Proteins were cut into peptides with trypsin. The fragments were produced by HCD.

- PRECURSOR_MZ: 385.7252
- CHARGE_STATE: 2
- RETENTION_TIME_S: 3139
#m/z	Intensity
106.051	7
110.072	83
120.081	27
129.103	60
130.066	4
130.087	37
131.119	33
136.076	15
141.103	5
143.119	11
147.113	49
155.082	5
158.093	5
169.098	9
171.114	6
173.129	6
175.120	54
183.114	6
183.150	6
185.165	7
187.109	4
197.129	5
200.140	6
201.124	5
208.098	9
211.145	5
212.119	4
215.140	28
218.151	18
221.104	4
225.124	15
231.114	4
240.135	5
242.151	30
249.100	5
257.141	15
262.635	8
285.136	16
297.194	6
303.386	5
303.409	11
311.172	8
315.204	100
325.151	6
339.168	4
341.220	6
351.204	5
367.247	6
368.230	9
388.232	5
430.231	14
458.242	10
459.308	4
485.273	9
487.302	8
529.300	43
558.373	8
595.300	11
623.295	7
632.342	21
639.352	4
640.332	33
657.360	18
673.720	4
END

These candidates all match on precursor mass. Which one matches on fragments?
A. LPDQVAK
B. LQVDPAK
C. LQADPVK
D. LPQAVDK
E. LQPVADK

B. Count the b and y ions that match: 4 for A, 8 for B, 4 for C, 3 for D and 4 for E.

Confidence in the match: secure
Assignments:
  129.103 y1-H2O
  130.087 y1-NH3
  147.113 y1
  200.140 y2-H2O
  201.124 y2-NH3
  218.151 y2
  225.124 b2-NH3
  242.151 b2
  297.194 y3-H2O
  315.204 y3
  341.220 b3
  430.231 y4
  529.300 y5
  639.352 y6-H2O
  640.332 y6-NH3
  657.360 y6